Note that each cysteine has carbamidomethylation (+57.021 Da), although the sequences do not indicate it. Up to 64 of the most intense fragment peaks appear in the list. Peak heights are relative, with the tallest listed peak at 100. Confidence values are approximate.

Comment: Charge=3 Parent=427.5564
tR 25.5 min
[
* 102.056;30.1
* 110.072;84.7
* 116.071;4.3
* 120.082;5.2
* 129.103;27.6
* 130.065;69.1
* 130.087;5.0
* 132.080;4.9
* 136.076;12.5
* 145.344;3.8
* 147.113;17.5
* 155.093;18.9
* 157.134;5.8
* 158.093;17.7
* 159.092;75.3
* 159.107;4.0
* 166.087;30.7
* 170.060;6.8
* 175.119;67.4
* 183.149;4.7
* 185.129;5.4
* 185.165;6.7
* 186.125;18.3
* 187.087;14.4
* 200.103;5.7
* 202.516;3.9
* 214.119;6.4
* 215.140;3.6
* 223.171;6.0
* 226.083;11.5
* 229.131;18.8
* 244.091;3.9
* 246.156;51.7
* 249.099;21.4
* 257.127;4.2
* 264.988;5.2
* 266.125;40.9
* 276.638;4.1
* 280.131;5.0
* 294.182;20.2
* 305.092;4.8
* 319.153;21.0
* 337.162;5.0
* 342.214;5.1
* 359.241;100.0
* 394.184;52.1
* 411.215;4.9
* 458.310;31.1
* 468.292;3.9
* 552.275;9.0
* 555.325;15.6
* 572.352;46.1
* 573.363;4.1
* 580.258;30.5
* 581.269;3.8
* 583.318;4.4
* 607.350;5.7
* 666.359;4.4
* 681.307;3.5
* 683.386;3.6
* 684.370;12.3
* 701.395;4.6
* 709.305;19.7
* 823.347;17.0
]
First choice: HQAGWENVLAR (0.99)
Elemental formula: C56H85N19O16 | Error: +4.1 ppm | Bond coverage: 9 of 10 | Species: Sordaria macrospora | Measured neutral mass: 1279.647 Da
Matched peaks: 102.056 is imm E, 110.072 is imm H, 157.134 is int(LA-CO), 158.093 is y1-NH3, 159.092 is imm W, 175.119 is y1, 185.129 is int(LA), 186.125 is int(NV-CO), 200.103 is int(QA), 214.119 is int(NV), 226.083 is int(EN-H2O), 229.131 is y2-NH3, 244.091 is int(EN), 246.156 is y2, 249.099 is b2-NH3, 257.127 is int(QAG), 266.125 is b2, 319.153 is b3-H2O, 337.162 is b3, 342.214 is y3-NH3, 359.241 is y3, 394.184 is b4, 458.310 is y4, 555.325 is y5-NH3, 572.352 is y5, 580.258 is b5, 681.307 is a6, 683.386 is y6-H2O, 684.370 is y6-NH3, 701.395 is y6, 709.305 is b6, 823.347 is b7

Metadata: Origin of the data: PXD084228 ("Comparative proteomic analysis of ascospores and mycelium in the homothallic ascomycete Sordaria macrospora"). Sampled organism(s): Sordaria macrospora. Recorded for this sample: genotype: wild type; medium: SWG medium. Proteolytic enzyme: trypsin. Spectra were recorded on Q Exactive HF using HCD fragmentation.